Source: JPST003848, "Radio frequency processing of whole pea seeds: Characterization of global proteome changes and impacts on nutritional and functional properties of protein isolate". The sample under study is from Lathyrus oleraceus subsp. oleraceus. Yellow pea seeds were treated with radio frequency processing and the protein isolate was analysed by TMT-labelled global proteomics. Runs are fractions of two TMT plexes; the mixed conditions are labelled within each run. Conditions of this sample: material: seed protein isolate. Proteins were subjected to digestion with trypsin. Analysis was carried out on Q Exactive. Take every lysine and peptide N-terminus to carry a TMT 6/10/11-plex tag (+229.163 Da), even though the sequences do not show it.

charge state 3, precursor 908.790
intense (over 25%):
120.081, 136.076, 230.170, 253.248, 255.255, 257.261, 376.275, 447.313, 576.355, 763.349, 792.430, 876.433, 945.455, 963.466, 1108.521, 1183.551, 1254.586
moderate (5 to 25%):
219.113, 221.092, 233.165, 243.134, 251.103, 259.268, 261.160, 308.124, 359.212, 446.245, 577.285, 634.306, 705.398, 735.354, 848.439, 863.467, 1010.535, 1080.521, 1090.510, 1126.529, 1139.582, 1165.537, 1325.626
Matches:
  ESMGEISYGAAFIEFASEEAK, probability 99%
Monoisotopic mass: 2723.3406 Da
Matched intensity: 86%
Order taken from the database: F12-I13
Assigned peaks: 763.349 b5; 945.455 b7-H2O; 1183.551 b9; 963.466 b7; 876.433 b6; 376.275 y1; 792.430 y5; 447.313 y2; 136.076 immonium Y; 1108.521 b8-H2O; 120.081 immonium F; 230.170 whole tag; 1254.586 b10; 576.355 y3; 1325.626 b11; 863.467 y6; 705.398 y4; 634.306 b4; 735.354 a5; 577.285 b3; 233.165 FI-CO internal; 308.124 SYG internal; 1010.535 y7; 1139.582 y8; 243.134 EI internal; 848.439 a6; 359.212 b1; 446.245 b2; 1165.537 b9-H2O; 1126.529 b8; 261.160 FI internal; 219.113 AF internal; 251.103 SY internal; 221.092 YG internal